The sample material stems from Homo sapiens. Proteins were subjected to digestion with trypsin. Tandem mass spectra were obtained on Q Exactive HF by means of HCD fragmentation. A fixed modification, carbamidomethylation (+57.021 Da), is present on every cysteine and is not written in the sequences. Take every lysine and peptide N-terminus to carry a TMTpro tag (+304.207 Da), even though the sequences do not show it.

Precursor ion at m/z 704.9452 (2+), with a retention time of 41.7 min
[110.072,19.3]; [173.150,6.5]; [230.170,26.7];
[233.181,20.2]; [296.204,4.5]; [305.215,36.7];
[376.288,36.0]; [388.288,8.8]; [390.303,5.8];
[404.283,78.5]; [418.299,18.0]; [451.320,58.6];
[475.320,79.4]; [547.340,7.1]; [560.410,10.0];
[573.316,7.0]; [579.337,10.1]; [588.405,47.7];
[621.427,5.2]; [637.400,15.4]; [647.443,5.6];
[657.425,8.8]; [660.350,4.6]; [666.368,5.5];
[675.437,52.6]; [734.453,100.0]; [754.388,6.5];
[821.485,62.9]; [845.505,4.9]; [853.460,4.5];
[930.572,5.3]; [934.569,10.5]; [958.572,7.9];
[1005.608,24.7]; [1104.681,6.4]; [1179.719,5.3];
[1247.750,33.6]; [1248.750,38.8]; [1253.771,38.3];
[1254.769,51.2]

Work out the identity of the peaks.
  451.320 y1 +K
  637.400 y2 +W
  734.453 y3 +P
  821.485 y4 +S
  934.569 y5 +I
  1005.608 y6 +A
  404.283 b1 +V
  475.320 b2 +A
  588.405 b3 +I
  675.437 b4 +S
  958.572 b6 +PW
  657.425 b4-H2O
  376.288 a1
  560.410 a3
  647.443 a4
  930.572 a6
  305.215 tag ion

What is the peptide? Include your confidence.
#1 VAISPWK [0.99]